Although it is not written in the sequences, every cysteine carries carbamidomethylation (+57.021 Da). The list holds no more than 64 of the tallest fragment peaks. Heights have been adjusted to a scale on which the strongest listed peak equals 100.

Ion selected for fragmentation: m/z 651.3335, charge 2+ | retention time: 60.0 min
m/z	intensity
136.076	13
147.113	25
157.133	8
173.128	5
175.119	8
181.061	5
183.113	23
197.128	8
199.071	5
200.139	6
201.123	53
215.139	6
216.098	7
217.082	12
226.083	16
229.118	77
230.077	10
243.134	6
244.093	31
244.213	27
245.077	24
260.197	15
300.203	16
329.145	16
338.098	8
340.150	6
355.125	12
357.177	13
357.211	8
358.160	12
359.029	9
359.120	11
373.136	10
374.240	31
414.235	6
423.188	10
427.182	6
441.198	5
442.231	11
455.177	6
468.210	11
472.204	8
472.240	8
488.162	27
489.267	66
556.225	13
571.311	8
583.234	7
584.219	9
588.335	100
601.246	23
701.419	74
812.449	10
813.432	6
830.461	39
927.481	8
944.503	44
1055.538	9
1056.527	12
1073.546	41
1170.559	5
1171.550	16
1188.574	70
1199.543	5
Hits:
  IDENEIVDNLK, 99%
Precursor error: +1.1 ppm
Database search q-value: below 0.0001
Protein: Unconventional myosin IB (EHI_110810, C4LUC7)
Location: 40-50
Protein's organism: Entamoeba histolytica
Residues the ladder does not order: none
Matched peaks: 147.113: y1 | 201.123: a2 | 215.139: int EI-CO | 216.098: int EN-CO | 217.082: int DE-CO | 226.083: int EN-H2O | 229.118: b2 | 230.077: int DN | 243.134: int EI | 244.093: int EN | 245.077: int DE | 260.197: y2 | 329.145: int VDN | 340.150: b3-H2O | 355.125: int ENE-H2O | 357.177: int NEI | 357.211: y3-NH3 | 358.160: b3 | 359.120: int DEN | 373.136: int ENE | 374.240: y3 | 442.231: int IVDN | 455.177: b4-NH3 | 472.204: b4 | 472.240: y4-NH3 | 488.162: int DENE | 489.267: y4 | 571.311: y5-NH3 | 583.234: b5-H2O | 584.219: b5-NH3 | 588.335: y5 | 601.246: b5 | 701.419: y6 | 812.449: y7-H2O | 813.432: y7-NH3 | 830.461: y7 | 927.481: y8-NH3 | 944.503: y8 | 1055.538: y9-H2O | 1056.527: y9-NH3 | 1073.546: y9 | 1170.559: y10-H2O | 1171.550: y10-NH3 | 1188.574: y10

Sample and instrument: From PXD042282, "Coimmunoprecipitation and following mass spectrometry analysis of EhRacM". Organism(s): Entamoeba histolytica HM-1:IMSS. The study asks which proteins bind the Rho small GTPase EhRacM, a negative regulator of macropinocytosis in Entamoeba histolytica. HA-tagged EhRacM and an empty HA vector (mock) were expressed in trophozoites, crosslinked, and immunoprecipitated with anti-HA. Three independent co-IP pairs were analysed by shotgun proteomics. Sample conditions: strain: HM-1:IMSS; material: trophozoites; genotype: HA-EhRacM overexpression; treatment: DSP crosslinking; medium: BIS medium; extract: anti-HA co-immunoprecipitation eluate. Enzyme used for proteolysis: trypsin. The instrument was Orbitrap Fusion Lumos.